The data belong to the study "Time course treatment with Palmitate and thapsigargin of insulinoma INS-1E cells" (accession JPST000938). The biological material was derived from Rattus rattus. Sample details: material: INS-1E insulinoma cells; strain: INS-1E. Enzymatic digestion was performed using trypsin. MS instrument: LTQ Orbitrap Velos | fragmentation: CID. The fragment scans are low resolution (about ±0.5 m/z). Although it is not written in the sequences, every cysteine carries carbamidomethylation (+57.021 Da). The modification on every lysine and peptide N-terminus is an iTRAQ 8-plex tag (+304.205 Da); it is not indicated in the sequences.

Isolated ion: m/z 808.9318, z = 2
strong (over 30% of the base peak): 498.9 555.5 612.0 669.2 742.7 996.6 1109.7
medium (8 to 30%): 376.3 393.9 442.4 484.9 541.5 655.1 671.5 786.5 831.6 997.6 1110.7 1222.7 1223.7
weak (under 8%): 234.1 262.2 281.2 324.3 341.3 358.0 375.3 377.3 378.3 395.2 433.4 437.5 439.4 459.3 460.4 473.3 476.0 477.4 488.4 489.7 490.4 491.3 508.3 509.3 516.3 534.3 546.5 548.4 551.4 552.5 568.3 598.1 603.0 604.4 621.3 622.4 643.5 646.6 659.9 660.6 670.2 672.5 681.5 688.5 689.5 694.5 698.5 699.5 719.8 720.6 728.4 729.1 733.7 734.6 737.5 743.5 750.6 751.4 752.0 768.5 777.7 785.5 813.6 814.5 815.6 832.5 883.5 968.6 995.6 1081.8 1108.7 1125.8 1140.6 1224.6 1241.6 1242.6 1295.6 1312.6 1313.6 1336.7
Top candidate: ATGHDPIILNFD (confidence 99%)
Elemental formula: C66[13C]7H113N18[15N]O22; Calculated monoisotopic mass: 1615.8513 Da; Intensity explained: 71%; Bond coverage: 11 of 11; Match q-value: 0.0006; From protein: PrdX deacylase domain-containing protein 1 (Prorsd1, A0ABZ3NNM8); Precursor neutral mass: 1615.849 Da; Residues the ladder does not order: none
Labelled peaks: 281.2 is y2, 376.3 is b1, 377.3 is b1 iso1, 395.2 is y3, 442.4 is b6++, 459.3 is b2-H2O, 477.4 is b2, 491.3 is y4-NH3, 498.9 is b7++, 508.3 is y4, 509.3 is y4 iso1, 516.3 is b3-H2O, 534.3 is b3, 555.5 is b8++, 604.4 is y5-NH3, 612.0 is b9++, 621.3 is y5, 622.4 is y5 iso1, 643.5 is a4, 669.2 is b10++, 671.5 is b4, 672.5 is b4 iso1, 742.7 is b11++, 768.5 is b5-H2O, 786.5 is b5, 814.5 is y7-NH3, 815.6 is y7-NH3 iso1, 831.6 is y7, 832.5 is y7 iso1, 883.5 is b6, 968.6 is a7, 996.6 is b7, 997.6 is b7 iso1, 1109.7 is b8, 1110.7 is b8 iso1, 1222.7 is b9